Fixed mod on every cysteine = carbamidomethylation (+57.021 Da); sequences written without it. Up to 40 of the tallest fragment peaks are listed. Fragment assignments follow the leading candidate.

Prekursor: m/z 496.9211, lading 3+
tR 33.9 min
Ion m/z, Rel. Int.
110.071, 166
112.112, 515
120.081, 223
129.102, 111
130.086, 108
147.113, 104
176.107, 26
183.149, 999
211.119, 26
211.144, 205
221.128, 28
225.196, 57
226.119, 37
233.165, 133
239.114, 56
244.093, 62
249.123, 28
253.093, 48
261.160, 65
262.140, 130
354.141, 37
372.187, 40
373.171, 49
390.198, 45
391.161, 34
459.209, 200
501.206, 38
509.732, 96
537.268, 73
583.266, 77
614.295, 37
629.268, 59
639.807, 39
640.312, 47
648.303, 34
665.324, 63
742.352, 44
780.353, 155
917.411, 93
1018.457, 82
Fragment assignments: 147.11: y1, 262.14: y2, 390.20: y3, 537.27: y4, 665.32: y5, 780.35: y6, 917.41: y7, 459.21: y7++, 1018.46: y8, 509.73: y8++, 583.27: y9++, 639.81: y10++, 211.14: b2, 129.10: y1-H2O, 130.09: y1-NH3, 372.19: y3-H2O, 373.17: y3-NH3, 648.30: y5-NH3, 183.15: a2, 211.12: TH-CO internal, 221.13: FT-CO internal, 233.17: LF-CO internal, 239.11: TH internal, 244.09: DQ internal, 249.12: FT internal, 253.09: HD internal, 261.16: LF internal, 354.14: THD internal, 391.16: DQF internal, 501.21: FTHD internal, 110.07: imm. H, 120.08: imm. F, 640.31: y10++ M+1
Putative IDs:
1) [Delta:H(2)C(2)]-ALLFTHDQFQDK | moderate

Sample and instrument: Proteins were proteolysed with trypsin. MS/MS acquired on Q Exactive.